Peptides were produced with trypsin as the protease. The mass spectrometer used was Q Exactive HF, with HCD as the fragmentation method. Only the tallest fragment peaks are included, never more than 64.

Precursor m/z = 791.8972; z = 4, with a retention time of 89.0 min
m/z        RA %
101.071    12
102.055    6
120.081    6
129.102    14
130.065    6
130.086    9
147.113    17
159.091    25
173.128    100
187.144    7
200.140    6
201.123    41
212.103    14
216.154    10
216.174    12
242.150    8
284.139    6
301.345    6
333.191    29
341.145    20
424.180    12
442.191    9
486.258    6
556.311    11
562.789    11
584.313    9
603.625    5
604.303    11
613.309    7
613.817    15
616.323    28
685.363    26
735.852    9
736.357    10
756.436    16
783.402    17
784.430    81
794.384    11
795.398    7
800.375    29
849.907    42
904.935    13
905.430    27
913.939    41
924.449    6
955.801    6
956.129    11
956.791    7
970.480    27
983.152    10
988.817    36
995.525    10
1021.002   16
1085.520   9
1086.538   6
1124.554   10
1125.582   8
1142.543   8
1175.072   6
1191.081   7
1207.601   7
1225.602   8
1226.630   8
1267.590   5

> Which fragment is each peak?
- 147.113: y(1)
- 333.191: y(2)
- 616.323: y(4)
- 556.311: y(8)²⁺
- 1226.630: y(9)
- 613.817: y(9)²⁺
- 735.852: y(11)²⁺
- 800.375: y(12)²⁺
- 849.907: y(13)²⁺
- 913.939: y(14)²⁺
- 970.480: y(15)²⁺
- 1021.002: y(16)²⁺
- 1085.520: y(17)²⁺
- 1142.543: y(18)²⁺
- 1191.081: y(19)²⁺
- 794.384: y(19)³⁺
- 955.801: y(23)³⁺
- 988.817: y(24)³⁺
- 201.123: b(2)
- 685.363: b(6)
- 784.430: b(7)
- 995.525: b(9)
- 562.789: b(10)²⁺
- 1225.602: b(11)
- 613.309: b(11)²⁺
- 129.102: y(1)-H2O
- 130.086: y(1)-NH3
- 904.935: y(14)-H2O²⁺
- 905.430: y(14)-NH3²⁺
- 1207.601: b(11)-H2O
- 604.303: b(11)-H2O²⁺
- 173.128: a(2)
- 756.436: a(7)
- 212.103: internal PN
- 242.150: internal LQ
- 284.139: internal PW
- 341.145: internal PNE
- 442.191: internal PNET
- 101.071: Q immonium
- 102.055: E immonium
- 159.091: W immonium
- 736.357: y(11)²⁺ 13C
- 956.129: y(23)³⁺ 13C

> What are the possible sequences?
TVVNRDVPNETLQVEEDDRPELPWWK
Certainty: 0.99

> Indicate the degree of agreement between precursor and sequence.
Error +0.7 ppm vs. calculated m/z 791.8966.